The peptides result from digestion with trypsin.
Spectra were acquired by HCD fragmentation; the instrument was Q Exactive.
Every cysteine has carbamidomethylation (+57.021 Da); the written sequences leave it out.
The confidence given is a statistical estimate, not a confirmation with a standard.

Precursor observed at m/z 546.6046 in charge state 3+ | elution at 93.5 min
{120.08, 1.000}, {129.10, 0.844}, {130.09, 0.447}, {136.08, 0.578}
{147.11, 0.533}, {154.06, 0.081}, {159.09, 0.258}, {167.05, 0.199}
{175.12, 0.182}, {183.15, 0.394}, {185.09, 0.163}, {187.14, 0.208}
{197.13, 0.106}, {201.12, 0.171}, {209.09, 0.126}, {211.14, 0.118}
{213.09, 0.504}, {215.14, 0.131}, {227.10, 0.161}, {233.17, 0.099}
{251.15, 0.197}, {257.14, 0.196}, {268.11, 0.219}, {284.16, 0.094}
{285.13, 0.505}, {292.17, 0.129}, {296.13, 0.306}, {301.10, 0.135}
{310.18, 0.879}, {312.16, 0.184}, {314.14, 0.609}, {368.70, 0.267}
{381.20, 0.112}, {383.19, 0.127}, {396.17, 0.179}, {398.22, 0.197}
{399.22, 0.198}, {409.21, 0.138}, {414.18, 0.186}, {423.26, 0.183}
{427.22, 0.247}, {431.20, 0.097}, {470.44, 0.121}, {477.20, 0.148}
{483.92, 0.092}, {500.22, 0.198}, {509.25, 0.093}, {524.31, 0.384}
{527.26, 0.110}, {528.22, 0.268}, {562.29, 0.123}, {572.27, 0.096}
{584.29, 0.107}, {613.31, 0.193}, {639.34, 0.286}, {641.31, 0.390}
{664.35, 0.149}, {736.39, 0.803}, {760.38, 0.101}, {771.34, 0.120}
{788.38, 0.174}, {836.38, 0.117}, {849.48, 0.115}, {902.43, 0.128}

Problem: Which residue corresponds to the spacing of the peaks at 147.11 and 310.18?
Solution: It works out to 163.07, which fits tyrosine (Y) (residue mass 163.06).

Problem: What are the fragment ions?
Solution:
imm(F)	120.08
y1-H2O	129.10
y1-NH3	130.09
imm(Y)	136.08
y1	147.11
int(PD-CO)	185.09
int(TI-CO)	187.14
int(TI-H2O)	197.13
int(PD)	213.09
int(TI)	215.14
int(HL)	251.15
int(FH-CO)	257.14
int(FH)	285.13
y2-H2O	292.17
int(PDT-H2O)	296.13
y2	310.18
b6-H2O++	312.16
int(PDT)	314.14
y6++	368.70
int(EFH-H2O)	396.17
int(FHL)	398.22
int(EFH)	414.18
y3	423.26
int(PDTI)	427.22
a5	500.22
y4	524.31
int(EFHL)	527.26
b5	528.22
a6	613.31
y5	639.34
b6	641.31
y6	736.39
a7	760.38
b7	788.38
b8	902.43

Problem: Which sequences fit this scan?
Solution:
  GGEFHLFNPDTIYK (firm, 99%)

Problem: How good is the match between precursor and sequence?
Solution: With a calculated m/z of 546.6035, the error comes to +2.1 ppm.

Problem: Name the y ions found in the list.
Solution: y1, y2, y3, y4, y5 and y6.